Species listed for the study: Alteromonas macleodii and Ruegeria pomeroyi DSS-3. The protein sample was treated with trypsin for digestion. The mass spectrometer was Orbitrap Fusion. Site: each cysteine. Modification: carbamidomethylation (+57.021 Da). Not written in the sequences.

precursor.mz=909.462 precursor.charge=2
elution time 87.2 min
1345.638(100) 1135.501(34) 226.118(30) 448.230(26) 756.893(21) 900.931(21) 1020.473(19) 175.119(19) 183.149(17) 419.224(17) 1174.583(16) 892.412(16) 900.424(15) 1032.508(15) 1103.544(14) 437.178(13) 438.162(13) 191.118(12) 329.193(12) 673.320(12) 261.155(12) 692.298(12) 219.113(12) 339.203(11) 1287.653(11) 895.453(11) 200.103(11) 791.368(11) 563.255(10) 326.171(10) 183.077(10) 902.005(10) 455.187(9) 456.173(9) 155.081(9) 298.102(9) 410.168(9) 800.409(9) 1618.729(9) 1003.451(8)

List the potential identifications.
1) AFSPQLAAHFSEISANK (confident, 99%)

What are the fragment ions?
* 191.118 = a2
* 219.113 = b2
* 261.155 = y2
* 339.203 = int PQL
* 419.224 = y4
* 448.230 = y8^2
* 756.893 = y14^2
* 800.409 = y15^2
* 895.453 = y8
* 1032.508 = y9
* 1103.544 = y10
* 1174.583 = y11
Probable co-eluting peptide: QADGTPIDQTVEDSWR, 2+, precursor 909.42. Ions: y1 175.119, b2 200.103, y4 563.255, y5 692.298, y6 791.368, y7 892.412, y8 1020.473, y9 1135.501, y11 1345.638, y14 1618.729